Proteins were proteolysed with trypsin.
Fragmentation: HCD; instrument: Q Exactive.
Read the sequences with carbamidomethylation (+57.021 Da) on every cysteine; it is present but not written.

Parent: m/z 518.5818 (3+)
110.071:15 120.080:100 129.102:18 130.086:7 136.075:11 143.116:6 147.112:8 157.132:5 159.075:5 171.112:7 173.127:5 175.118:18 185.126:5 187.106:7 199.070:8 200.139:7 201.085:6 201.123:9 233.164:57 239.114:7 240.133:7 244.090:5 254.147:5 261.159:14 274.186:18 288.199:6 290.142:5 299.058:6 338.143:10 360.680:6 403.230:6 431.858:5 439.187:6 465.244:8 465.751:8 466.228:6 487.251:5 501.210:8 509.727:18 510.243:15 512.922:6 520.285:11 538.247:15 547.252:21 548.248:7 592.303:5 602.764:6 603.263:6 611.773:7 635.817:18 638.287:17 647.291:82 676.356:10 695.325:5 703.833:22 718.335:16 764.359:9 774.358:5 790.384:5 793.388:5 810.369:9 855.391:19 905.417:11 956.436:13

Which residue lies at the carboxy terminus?
That is arginine (R).

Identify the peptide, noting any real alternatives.
FLAEHTHAEDEVR
Est. probability: 99%

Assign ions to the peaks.
110.071 -> immonium H, 120.080 -> immonium F, 157.132 -> int. LA-CO, 175.118 -> y1+, 185.126 -> int. LA, 201.085 -> int. AE, 233.164 -> a2+, 239.114 -> int. HT, 261.159 -> b2+, 274.186 -> y2+, 338.143 -> int. AEH, 403.230 -> y3+, 538.247 -> y9-H2O++, 547.252 -> y9++, 602.764 -> y10-H2O++, 603.263 -> y10-NH3++, 611.773 -> y10++, 638.287 -> y11-H2O++, 647.291 -> y5+, 695.325 -> y12-NH3++, 703.833 -> y12++, 718.335 -> y6+, 855.391 -> y7+, 956.436 -> y8+

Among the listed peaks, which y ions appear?
y1, y2, y3, y5, y6, y7, y8, y9, y10 and y12.

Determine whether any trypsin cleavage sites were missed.
None were missed.

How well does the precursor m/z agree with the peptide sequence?
theoretical_mz=518.5829; error=-2.2 ppm.